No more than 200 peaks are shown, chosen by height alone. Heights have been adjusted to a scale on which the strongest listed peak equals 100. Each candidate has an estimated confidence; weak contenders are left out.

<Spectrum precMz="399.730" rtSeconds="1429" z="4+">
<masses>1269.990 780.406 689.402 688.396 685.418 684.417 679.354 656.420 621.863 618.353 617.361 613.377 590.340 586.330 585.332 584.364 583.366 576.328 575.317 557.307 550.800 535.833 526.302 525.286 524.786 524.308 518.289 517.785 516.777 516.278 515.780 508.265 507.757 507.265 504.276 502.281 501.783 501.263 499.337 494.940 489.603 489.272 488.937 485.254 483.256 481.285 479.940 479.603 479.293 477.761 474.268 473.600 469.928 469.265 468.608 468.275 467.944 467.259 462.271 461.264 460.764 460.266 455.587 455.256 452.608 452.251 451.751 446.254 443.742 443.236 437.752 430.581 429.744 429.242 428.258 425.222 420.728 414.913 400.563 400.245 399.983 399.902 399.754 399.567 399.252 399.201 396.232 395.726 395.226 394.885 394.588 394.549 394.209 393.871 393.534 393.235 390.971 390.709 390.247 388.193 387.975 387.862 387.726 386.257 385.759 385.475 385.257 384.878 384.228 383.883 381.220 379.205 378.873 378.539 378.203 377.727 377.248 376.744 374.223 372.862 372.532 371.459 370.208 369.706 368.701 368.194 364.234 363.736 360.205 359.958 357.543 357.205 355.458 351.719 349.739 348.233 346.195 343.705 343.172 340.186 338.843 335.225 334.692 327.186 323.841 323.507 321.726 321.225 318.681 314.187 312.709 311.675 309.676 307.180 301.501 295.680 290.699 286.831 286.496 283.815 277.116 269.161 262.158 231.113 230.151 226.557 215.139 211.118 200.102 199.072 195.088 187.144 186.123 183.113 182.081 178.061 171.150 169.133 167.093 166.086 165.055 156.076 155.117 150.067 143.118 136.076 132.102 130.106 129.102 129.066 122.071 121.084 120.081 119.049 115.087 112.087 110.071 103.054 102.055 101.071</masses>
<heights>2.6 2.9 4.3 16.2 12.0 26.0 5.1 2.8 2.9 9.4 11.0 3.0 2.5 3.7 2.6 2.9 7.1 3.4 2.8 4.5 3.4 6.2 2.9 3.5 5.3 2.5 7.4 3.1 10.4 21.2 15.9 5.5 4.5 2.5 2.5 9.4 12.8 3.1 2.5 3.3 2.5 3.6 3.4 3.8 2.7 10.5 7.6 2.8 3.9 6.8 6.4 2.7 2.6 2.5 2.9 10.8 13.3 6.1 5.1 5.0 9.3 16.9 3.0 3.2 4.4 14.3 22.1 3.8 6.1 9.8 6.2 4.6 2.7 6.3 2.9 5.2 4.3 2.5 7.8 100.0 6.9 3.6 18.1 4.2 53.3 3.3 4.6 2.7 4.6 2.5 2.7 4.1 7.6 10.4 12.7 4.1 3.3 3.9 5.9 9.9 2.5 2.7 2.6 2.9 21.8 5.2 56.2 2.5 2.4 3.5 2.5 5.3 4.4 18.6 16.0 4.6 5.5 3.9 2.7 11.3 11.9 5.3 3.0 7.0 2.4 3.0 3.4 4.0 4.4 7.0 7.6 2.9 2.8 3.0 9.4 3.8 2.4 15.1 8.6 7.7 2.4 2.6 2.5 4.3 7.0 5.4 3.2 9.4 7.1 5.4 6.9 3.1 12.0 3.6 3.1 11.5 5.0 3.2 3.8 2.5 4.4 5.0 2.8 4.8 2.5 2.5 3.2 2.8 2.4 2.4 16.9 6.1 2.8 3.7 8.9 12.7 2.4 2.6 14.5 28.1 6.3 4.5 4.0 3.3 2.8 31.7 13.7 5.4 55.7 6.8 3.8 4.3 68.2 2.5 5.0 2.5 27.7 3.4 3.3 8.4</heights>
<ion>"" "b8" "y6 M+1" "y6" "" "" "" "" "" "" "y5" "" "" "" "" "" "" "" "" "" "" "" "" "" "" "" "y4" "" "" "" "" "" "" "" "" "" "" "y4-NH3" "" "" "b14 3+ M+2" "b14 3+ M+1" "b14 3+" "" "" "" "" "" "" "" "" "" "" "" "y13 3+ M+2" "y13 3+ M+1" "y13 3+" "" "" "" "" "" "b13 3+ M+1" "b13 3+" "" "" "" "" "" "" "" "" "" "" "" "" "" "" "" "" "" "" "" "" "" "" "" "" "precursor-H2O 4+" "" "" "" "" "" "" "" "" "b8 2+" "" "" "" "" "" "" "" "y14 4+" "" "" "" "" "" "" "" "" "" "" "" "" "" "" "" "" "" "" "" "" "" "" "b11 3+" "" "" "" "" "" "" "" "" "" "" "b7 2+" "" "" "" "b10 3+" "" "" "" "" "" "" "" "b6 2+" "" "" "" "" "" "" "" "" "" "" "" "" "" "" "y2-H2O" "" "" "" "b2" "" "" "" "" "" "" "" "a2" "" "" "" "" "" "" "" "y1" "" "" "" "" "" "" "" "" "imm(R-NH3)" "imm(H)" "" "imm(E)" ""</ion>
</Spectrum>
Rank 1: GHSRIAGTKAVRETL
P(correct): 99%
Modifications: none
Formula: C67H118N24O21
Monoisotopic mass: 1594.8903 Da
Matched intensity: 13%
Species: Homo sapiens
Observed mass: 1594.891 Da
Residues the ladder does not order: S3-A6, R12-E13

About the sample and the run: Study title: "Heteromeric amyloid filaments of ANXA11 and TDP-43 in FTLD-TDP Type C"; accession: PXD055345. The origin of the sample is Homo sapiens. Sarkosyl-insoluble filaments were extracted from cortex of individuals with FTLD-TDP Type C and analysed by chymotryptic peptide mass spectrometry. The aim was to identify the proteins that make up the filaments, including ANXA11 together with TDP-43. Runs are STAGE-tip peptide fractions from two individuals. Sample details: material: prefrontal cortex, sarkosyl-insoluble filament extract; clinical group: FTLD-TDP type C; extract: sarkosyl-insoluble, chymotrypsin digest; fraction: 3. For digestion, chymotrypsin was used. Precursors were fragmented using HCD; instrument: Q Exactive Plus.